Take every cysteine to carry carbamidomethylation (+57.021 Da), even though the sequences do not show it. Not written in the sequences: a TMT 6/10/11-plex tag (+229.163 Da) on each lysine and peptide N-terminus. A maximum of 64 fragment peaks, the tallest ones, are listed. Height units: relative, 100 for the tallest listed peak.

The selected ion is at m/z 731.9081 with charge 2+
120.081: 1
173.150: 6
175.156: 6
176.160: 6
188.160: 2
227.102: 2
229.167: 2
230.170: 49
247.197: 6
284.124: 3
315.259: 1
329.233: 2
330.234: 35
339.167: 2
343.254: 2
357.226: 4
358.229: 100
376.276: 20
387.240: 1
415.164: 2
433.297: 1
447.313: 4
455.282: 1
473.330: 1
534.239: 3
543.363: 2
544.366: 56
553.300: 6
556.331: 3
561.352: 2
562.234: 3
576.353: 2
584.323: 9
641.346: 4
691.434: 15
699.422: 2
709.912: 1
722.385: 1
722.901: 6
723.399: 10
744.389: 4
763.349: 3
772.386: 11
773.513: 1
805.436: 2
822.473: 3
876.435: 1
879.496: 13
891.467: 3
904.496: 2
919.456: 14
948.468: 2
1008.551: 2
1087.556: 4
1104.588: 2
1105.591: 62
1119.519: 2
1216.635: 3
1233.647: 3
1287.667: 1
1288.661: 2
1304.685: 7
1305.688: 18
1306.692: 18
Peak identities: 376.276 is y1, 447.313 is y2, 544.366 is y3, 691.434 is y4, 822.473 is y5, 879.496 is y6, 1105.591 is y8, 553.300 is y8++, 358.229 is b1, 455.282 is b2, 584.323 is b3, 641.346 is b4, 772.386 is b5, 919.456 is b6, 330.234 is a1, 556.331 is a3, 744.389 is a5, 722.901 is parent-H2O++, 723.399 is parent-NH3++, 227.102 is int PE, 284.124 is int PEG, 415.164 is int PEGM, 562.234 is int PEGMF, 120.081 is Imm-F, 230.170 is intact tag
Best match: QPEGMFPAK
Estimated confidence: 99%
Theoretical neutral mass: 1461.8056 Da | Error: -2.7 ppm | Matched intensity: 77% | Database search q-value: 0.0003 | Source protein: G protein-regulated inducer of neurite outgrowth 1 (Gprin1, Q3UNH4) | Taxon: Mus musculus | Measured neutral mass: 1461.802 Da | Residues whose order the peaks leave open: none

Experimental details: Sample species: Mus musculus. Recorded for this sample: material: brain; tmt mix: wobbler and wild type; fraction: 12. The digesting enzyme was trypsin. Instrument of acquisition: Q Exactive.